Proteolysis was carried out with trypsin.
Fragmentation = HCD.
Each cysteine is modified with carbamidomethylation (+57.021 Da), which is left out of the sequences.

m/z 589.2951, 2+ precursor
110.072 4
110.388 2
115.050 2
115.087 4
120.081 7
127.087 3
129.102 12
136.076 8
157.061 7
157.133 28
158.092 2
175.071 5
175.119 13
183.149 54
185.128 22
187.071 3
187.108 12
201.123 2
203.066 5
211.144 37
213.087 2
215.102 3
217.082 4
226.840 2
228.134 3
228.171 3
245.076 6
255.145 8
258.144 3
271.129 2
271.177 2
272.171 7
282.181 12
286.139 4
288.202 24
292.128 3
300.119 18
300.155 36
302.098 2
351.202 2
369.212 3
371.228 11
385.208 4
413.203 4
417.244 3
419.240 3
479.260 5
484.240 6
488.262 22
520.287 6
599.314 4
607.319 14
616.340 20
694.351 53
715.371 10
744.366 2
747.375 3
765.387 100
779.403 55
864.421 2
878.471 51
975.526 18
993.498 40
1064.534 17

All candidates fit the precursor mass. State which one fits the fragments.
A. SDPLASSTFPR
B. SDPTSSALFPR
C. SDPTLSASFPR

The answer is A.

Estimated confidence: 0.99
Fragment matches:
120.08: F immonium
157.13: internal LA-28
158.09: y1-17
175.07: a2
175.12: y1
183.15: internal PL-28
185.13: internal LA
203.07: b2
211.14: internal PL
213.09: internal DP
255.15: y2-17
272.17: y2
282.18: internal PLA
300.12: b3
369.21: internal PLAS
385.21: a4
413.20: b4
419.24: y3
479.26: y9-18^2
484.24: b5
488.26: y9^2
520.29: y4
607.32: y5
694.35: y6
747.38: y7-18
765.39: y7
878.47: y8
975.53: y9